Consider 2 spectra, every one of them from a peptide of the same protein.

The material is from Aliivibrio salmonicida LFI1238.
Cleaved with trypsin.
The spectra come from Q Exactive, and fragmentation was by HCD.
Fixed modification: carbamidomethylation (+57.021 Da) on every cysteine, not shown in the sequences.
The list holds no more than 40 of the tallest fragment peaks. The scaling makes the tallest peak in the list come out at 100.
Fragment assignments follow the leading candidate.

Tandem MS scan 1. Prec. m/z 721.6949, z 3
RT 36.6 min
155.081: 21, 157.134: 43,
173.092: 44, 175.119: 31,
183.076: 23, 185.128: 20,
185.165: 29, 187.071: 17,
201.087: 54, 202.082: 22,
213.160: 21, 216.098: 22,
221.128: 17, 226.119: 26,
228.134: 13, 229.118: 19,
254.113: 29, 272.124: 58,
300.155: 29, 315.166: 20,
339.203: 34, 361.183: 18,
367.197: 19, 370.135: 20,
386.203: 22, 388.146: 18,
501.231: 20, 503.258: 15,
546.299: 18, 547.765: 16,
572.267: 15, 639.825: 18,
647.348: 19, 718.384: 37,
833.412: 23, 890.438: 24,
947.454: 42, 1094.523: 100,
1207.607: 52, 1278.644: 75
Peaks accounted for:
mz,ion
1094.523,y10
1278.644,y12
272.124,b3
201.087,b2
1207.607,y11
173.092,a2
157.134,internal AI-CO
947.454,y9
718.384,y7
175.119,y1
300.155,internal AID
254.113,b3-H2O
833.412,y8
183.076,b2-H2O
202.082,internal SN
386.203,internal ASNI
185.128,internal AI
315.166,internal SNI
229.118,internal ID
367.197,b4-H2O
647.348,y6
639.825,y12^2+
546.299,y5
361.183,y3
388.146,internal DASN
187.071,internal DA
547.765,y10^2+
228.134,internal NI
Best candidate: EAAIDASNIAIFNDATGKADR
How sure: 0.99

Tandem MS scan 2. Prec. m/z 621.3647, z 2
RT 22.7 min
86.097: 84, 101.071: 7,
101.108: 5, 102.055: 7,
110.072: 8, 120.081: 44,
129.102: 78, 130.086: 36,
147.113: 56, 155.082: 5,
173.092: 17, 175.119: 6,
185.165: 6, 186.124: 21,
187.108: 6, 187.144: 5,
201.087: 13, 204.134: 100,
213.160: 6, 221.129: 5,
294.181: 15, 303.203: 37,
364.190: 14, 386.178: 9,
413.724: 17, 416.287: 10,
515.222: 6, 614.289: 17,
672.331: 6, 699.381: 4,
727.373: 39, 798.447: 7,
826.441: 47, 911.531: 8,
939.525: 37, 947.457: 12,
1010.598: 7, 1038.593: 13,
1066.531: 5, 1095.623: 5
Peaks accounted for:
mz,ion
204.134,y2
86.097,L/I immonium
129.102,y1-H2O
147.113,y1
826.441,b7
727.373,b6
303.203,y3
939.525,b8
130.086,y1-NH3
186.124,y2-H2O
614.289,b5
413.724,b7^2+
364.190,b6^2+
1038.593,b9
416.287,y4
386.178,b3
911.531,a8
798.447,a7
102.055,E immonium
1010.598,a9
213.160,internal VI
185.165,internal VI-CO
515.222,b4
187.108,y2-NH3
101.108,K immonium
1095.623,b10
699.381,a6
Best candidate: RNDEVIVLVGK
How sure: 0.99

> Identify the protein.
Large ribosomal subunit protein uL24 (rplX, B6EPT6).

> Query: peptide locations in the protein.
RNDEVIVLVGK (7-17), EAAIDASNIAIFNDATGKADR (62-82).

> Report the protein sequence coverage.
That is 32 of 105 residues, so 30%.